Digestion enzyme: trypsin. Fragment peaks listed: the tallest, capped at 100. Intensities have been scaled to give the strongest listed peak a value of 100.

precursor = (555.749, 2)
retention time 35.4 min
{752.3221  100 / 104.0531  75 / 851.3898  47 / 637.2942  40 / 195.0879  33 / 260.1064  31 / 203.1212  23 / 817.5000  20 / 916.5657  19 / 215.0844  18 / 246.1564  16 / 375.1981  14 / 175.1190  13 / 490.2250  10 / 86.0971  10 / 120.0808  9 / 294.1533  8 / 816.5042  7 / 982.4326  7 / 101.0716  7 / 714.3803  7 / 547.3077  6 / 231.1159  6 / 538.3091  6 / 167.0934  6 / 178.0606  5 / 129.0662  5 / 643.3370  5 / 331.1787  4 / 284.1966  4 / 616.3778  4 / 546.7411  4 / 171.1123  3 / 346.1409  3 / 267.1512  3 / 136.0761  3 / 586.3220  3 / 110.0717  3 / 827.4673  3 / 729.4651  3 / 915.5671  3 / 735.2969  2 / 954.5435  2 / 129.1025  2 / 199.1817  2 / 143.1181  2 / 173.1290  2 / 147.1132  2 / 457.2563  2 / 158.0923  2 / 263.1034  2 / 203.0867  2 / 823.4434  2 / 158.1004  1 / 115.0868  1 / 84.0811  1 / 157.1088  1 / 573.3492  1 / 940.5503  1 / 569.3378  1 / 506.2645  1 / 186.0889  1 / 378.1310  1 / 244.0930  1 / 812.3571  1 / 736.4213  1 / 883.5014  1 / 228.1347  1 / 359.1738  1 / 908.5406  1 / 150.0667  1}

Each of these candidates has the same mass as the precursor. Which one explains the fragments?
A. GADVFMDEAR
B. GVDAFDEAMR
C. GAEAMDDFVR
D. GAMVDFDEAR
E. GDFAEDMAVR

Answer D: GAMVDFDEAR. For the b and y ions, the match counts are 7 for A, 2 for B, 3 for C, 11 for D and 1 for E.

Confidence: 99%
Matched peaks:
  101.0716 a2
  104.0531 imm. M
  120.0808 imm. F
  129.0662 b2
  157.1088 y1-H2O
  158.0923 y1-NH3
  175.1190 y1
  203.0867 internal AM
  203.1212 internal MV-CO
  231.1159 internal MV
  246.1564 y2
  260.1064 b3
  263.1034 internal DF
  331.1787 a4
  346.1409 internal MVD
  359.1738 b4
  375.1981 y3
  378.1310 internal DFD
  490.2250 y4
  546.7411 prec-H2O++
  637.2942 y5
  735.2969 y6-NH3
  752.3221 y6
  851.3898 y7
  982.4326 y8
Apparently also in the isolation window: AVLIAGPPSTGK (2+), giving y1 147.1132, b2 171.1123, b3 284.1966, y6 586.3220, y7 643.3370, y8 714.3803, y9 827.4673, y10 940.5503